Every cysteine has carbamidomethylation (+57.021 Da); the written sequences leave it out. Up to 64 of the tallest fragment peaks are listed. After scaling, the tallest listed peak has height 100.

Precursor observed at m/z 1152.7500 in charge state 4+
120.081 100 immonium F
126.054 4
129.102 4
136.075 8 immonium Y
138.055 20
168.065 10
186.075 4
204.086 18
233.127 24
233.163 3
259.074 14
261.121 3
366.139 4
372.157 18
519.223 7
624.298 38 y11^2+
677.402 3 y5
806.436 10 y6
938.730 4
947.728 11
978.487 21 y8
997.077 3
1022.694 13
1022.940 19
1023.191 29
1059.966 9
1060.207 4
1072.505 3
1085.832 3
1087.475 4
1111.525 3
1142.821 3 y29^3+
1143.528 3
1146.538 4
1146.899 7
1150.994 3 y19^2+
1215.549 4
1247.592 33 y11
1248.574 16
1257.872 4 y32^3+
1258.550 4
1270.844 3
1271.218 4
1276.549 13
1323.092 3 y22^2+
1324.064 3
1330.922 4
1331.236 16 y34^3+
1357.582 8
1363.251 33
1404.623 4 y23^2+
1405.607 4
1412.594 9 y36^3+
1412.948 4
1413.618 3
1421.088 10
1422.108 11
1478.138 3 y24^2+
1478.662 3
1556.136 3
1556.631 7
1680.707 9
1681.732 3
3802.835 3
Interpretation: CVLFPYGGCQGN[Deamidated]GNKFYSEKECREYCGVPGDGDEELLRF
Conf.: 0.55
Could also be: CVLFPYGGCQGNGNKFYSEKECREYCGVPGDGDEELLRF at M+1 (prob. 0.20); CVLFPYGGCQGNGN[Deamidated]KFYSEKECREYCGVPGDGDEELLRF (prob. 0.10); CVLFPYGGCQ[Deamidated]GNGNKFYSEKECREYCGVPGDGDEELLRF (prob. 0.05)
Species: Homo sapiens
Neutral mass: 4606.971 Da

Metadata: The analysed material came from Homo sapiens. Conditions of this sample: material: urine; clinical group: healthy; extract: protein fraction (ultrafiltration retentate, digested); fraction: fraction 7-9; method: LC-MS/MS, Q Exactive. Fragmentation | HCD.